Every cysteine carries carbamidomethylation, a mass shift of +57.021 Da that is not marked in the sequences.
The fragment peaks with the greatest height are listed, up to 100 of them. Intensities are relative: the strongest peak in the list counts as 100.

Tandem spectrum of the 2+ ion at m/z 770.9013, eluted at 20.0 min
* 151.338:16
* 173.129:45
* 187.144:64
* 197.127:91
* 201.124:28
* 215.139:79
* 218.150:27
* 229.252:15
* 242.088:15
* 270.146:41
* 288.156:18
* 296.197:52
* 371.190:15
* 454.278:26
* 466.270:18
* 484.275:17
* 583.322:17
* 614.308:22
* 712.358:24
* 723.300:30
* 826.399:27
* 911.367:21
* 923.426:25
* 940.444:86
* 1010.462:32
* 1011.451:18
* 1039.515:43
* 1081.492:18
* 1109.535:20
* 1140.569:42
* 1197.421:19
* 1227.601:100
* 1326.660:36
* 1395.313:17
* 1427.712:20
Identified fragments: 218.150 y2, 454.278 y4, 583.322 y5, 712.358 y6, 826.399 y7, 940.444 y8, 1039.515 y9, 1140.569 y10, 1227.601 y11, 614.308 y11 2+, 1326.660 y12, 1427.712 y13, 215.139 b2, 201.124 y2-NH3, 923.426 y8-NH3, 197.127 b2-H2O, 296.197 b3-H2O, 484.275 b5-H2O, 187.144 a2, 270.146 int(TVS-H2O), 288.156 int(TVS)
Possible identities: {"ITVSTVNNEEHVAK": "confident"}
Modifications: none
Elemental formula: C65H109N19O24
Mass error: -0.8 ppm
Backbone bonds with an ion: 11 of 13
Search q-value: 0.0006
Observed mass: 1539.788 Da
Residues the ladder does not order: H11-V12, A13-K14

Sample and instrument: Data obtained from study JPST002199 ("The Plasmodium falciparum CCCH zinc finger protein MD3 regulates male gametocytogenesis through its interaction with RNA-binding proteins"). Sample details: organism: Plasmodium falciparum. The peptides come from proteins digested with trypsin. How were the ions fragmented? By HCD.